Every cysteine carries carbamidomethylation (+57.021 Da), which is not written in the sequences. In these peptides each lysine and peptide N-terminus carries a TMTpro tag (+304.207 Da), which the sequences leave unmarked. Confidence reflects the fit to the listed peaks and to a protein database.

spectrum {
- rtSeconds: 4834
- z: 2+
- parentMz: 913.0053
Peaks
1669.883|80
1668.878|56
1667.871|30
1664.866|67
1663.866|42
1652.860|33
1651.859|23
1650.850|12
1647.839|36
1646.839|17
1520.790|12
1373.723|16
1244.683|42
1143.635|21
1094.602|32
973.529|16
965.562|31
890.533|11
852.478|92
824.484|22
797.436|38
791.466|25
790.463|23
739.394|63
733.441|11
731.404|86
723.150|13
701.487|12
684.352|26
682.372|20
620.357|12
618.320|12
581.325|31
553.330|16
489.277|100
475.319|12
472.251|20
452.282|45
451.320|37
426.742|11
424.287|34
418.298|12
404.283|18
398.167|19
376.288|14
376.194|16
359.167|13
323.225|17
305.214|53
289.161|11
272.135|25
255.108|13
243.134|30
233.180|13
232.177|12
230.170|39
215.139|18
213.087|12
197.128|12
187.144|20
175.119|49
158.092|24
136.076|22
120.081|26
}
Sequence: FETGLIELELSNR (confident)
Modifications: only the fixed ones | Chemical formula: C75[13C]7H134N18[15N]2O26 | Theoretical neutral mass: 1823.9954 Da | Error: +0.4 ppm | Share of listed intensity explained: 53% | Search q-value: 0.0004 | Observed mass: 1823.996 Da
Marked peaks: 489.277: y4, 852.478: b5, 731.404: y6, 739.394: b4, 305.214: tag ion, 175.119: y1, 452.282: b1, 1244.683: y11, 424.287: a1, 1094.602: b7, 581.325: b2, 965.562: b6, 243.134: internal IE, 120.081: F immonium, 272.135: y2-NH3, 158.092: y1-NH3, 824.484: a5, 1143.635: y10, 682.372: b3, 472.251: y4-NH3, 215.139: internal IE-CO, 376.194: y3, 973.529: y8, 1373.723: y12, 553.330: a2, 359.167: y3-NH3, 618.320: y5, 289.161: y2

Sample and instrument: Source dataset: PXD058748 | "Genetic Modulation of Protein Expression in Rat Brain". The sample derives from Rattus norvegicus. Sample conditions: material: whole brain. enzyme=trypsin. Instrument = Orbitrap Fusion; fragmentation = HCD.